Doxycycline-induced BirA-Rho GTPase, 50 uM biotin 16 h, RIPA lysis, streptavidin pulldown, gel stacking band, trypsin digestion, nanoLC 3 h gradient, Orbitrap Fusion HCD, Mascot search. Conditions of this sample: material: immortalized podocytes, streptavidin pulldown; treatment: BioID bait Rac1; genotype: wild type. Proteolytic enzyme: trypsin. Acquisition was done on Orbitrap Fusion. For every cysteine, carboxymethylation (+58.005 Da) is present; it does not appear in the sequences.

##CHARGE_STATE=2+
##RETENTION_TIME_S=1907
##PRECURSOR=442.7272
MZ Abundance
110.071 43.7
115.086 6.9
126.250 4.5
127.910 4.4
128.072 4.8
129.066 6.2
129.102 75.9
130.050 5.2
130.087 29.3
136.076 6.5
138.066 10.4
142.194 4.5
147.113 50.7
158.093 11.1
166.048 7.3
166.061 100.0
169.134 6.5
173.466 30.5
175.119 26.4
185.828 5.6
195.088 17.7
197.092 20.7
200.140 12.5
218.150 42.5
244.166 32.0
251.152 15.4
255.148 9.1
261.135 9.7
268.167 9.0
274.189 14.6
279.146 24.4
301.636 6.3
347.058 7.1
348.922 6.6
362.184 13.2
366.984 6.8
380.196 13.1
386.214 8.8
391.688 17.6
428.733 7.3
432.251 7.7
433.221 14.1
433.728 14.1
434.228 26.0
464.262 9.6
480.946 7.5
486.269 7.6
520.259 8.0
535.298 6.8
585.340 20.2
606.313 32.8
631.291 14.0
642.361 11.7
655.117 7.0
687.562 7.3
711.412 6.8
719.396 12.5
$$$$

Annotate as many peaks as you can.
y1+ = 147.113, y2+ = 218.150, y4+ = 434.228, y6+ = 606.313, y7+ = 719.396, b1+ = 166.061, b2+ = 279.146, b3+ = 380.196, y1-H2O+ = 129.102, y1-NH3+ = 130.087, y2-H2O+ = 200.140, b2-H2O+ = 261.135, b3-H2O+ = 362.184, b4-H2O+ = 433.221, b5-H2O+ = 520.259, a1+ = 138.066, a2+ = 251.152, parent-H2O++ = 433.728, H immonium = 110.071

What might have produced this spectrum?
  (fo)-HLTASEAK - good, 90%